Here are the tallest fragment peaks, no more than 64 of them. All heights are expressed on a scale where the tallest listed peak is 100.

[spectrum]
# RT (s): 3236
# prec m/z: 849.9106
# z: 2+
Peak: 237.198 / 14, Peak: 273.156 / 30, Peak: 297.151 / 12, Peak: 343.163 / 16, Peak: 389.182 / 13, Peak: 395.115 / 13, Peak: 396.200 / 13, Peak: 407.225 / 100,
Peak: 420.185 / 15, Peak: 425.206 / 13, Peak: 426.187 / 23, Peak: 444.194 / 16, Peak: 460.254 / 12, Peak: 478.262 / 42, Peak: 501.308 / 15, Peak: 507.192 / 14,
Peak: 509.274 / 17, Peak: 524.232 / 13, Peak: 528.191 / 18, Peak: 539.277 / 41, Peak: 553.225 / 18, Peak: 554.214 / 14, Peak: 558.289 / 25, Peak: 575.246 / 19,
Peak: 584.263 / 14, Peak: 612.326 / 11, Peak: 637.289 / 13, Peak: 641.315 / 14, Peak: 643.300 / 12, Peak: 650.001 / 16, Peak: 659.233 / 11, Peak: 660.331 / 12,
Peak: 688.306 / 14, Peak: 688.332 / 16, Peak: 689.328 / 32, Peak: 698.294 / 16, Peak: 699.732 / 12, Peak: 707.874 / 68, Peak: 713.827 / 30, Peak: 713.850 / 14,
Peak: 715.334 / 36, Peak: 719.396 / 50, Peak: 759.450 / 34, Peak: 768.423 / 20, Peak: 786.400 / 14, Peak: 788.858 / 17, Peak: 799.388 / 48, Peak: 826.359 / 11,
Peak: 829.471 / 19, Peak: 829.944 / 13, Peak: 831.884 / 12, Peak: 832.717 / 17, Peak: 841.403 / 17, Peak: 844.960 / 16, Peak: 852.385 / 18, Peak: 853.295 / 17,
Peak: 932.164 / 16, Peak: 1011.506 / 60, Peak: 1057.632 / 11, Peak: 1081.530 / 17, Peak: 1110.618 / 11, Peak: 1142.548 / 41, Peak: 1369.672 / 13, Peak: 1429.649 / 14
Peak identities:
ion	m/z
y3	407.225
y4-H2O	460.254
y4	478.262
b6-H2O	539.277
a7	660.331
b7	688.332
y7	719.396
y15++	799.388
p-NH3++	841.403
y9	1011.506
y10	1142.548
y13	1369.672
Peptide matches:
- TLDGGLMYEAGLAPYK: 90%
Mods: none; Elemental formula: C77H119N17O24S; Calculated monoisotopic mass: 1697.8335 Da; Precursor mass error: -15.8 ppm; Share of listed intensity explained: 33%; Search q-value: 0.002; Measured neutral mass: 1697.807 Da; Peptide ends: one end was not made by the enzyme; Residues the ladder does not order: L2-D3, G4-L6, Y8-E9, A10-L12, P14-K16

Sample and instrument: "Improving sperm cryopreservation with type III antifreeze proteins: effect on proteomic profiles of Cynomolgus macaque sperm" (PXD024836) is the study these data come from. Sample details: organism: Macaca fascicularis; material: sperm. The digest was prepared with trypsin. Instrument: timsTOF Pro.